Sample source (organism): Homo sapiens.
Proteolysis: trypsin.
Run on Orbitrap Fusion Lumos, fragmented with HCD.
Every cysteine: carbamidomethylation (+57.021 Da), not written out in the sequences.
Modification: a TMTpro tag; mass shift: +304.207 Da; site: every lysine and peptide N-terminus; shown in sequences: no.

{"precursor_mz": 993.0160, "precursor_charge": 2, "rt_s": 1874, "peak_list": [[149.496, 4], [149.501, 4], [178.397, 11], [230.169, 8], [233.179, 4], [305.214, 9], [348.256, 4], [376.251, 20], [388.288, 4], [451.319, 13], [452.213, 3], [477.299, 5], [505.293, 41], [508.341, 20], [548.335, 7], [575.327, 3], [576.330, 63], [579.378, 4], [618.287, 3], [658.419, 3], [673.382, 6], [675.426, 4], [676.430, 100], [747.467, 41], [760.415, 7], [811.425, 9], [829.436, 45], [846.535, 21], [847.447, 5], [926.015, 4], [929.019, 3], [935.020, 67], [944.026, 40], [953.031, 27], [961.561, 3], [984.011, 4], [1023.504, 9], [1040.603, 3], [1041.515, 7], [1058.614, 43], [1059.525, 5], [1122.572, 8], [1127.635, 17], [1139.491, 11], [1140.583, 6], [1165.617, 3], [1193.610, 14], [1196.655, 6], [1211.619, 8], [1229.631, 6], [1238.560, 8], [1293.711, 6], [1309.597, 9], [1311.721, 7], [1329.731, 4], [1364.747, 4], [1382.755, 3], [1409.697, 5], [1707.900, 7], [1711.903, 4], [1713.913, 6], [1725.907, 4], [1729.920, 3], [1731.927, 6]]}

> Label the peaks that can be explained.
y1+ 451.319
y2+ 508.341
y3+ 579.378
y4+ 676.430
y5+ 747.467
y6+ 846.535
y7+ 961.561
y8+ 1058.614
y11+ 1409.697
b1+ 376.251
b2+ 505.293
b3+ 576.330
b4+ 673.382
b5+ 760.415
b8+ 1139.491
b9+ 1238.560
b10+ 1309.597
y4-H2O+ 658.419
y8-H2O+ 1040.603
y9-H3PO4+ 1127.635
y11-H3PO4+ 1311.721
y12-H3PO4+ 1382.755
b6-H3PO4+ 829.436
b8-H3PO4+ 1041.515
b9-H3PO4+ 1140.583
b10-H3PO4+ 1211.619
a1+ 348.256
a2+ 477.299
a3+ 548.335
precursor-H3PO4++ 944.026
precursor-H2O++ 984.011
intact tag 305.214

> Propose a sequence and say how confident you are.
AEAPSS(+79.97)PDVAPAGK
Certainty: 99%
Competing matches: nothing close

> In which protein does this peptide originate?
PHD and RING finger domain-containing protein 1 (PHRF1, Q9P1Y6), residues 1355 to 1368.

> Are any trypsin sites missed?
Zero missed sites.

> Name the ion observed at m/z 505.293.
m/z 505.293: b2+, the first 2 residues (AE), charge 1+.